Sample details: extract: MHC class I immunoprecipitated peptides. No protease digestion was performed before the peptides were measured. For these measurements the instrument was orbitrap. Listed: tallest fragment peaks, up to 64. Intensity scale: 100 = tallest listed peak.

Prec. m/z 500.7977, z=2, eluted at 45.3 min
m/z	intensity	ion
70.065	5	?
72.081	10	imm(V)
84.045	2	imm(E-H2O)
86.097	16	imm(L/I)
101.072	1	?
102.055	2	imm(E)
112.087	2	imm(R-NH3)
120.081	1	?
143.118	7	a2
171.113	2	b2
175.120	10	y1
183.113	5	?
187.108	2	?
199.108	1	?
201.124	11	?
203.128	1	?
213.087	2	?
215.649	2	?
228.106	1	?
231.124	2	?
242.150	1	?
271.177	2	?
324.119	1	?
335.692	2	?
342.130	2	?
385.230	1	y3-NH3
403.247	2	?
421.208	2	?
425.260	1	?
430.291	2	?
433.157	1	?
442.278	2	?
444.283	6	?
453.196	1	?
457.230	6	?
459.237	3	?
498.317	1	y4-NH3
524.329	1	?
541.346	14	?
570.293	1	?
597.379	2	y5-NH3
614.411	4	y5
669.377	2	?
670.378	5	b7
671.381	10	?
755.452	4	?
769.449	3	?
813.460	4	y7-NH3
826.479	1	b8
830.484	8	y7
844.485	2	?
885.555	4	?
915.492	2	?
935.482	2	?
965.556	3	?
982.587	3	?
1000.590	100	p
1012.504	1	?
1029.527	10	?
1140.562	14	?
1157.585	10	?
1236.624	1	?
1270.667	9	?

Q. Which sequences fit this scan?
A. GISEVLARR
Confidence: strong

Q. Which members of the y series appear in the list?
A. y1, y5 and y7.

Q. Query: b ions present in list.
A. b2, b7 and b8.